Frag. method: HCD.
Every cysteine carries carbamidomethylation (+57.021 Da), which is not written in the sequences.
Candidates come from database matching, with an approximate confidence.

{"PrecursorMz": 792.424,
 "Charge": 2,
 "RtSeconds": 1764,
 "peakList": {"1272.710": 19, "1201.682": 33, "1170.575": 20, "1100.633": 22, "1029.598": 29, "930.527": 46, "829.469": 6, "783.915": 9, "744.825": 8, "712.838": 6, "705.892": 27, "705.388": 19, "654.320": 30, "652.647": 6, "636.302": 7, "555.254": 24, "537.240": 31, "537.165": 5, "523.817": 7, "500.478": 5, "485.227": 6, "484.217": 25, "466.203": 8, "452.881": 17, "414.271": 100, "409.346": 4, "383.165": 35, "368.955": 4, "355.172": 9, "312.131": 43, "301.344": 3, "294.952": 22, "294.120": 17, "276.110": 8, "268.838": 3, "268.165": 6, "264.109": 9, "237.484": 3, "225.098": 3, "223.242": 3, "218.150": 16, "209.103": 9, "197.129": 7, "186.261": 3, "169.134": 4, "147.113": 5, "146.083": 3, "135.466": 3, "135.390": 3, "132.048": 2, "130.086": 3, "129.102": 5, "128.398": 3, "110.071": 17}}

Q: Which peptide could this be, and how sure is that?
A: SSHATAVTTSNIPVAK
Certainty: 99%

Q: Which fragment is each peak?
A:
mz,ion
110.071,imm(H)
129.102,y1-H2O
130.086,y1-NH3
147.113,y1
169.134,PV-CO internal
197.129,PV internal
209.103,HA internal
218.150,y2
225.098,SH internal
268.165,PVA internal
294.120,b3-H2O
312.131,b3
355.172,a4
383.165,b4
414.271,y4
466.203,b5-H2O
484.217,b5
537.240,b6-H2O
555.254,b6
636.302,b7-H2O
654.320,b7
705.388,y14^2
705.892,y14^2+i
783.915,p-NH3^2
829.469,y8
930.527,y9
1029.598,y10
1100.633,y11
1170.575,b12
1201.682,y12
1272.710,y13

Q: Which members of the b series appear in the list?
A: b3, b4, b5, b6, b7 and b12.

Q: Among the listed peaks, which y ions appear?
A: y1, y2, y4, y8, y9, y10, y11, y12, y13 and y14.